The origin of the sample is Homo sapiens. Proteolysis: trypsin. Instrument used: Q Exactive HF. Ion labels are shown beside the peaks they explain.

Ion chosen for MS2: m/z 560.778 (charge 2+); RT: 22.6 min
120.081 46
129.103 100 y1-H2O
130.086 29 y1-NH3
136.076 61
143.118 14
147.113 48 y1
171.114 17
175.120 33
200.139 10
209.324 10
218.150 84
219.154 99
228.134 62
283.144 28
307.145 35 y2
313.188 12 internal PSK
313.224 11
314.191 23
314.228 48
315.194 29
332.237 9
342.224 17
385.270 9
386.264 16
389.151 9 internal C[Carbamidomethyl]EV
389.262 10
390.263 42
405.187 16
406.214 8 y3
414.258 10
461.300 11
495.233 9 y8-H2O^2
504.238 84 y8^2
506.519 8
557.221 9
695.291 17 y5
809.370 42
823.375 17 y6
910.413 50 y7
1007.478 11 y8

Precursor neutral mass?
Result 1119.541 Da; calc: (m/z − 1.00728) × 2.

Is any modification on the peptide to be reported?
Yes, the peptide carries carbamidomethylation on C5 and carbamidomethylation on C8.

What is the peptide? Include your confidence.
LPSKC[Carbamidomethyl]EVC[Carbamidomethyl]K (0.99)

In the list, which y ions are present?
y1, y2, y3, y5, y6, y7 and y8.

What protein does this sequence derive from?
Protein canopy homolog 3 (CNPY3, Q9BT09), residues 45 to 53; number of other genes with the same peptide: 1.

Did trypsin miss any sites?
1, namely after K4.

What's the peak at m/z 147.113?
Assignment for m/z 147.113: y1, i.e. the last residue (K), charge 1+.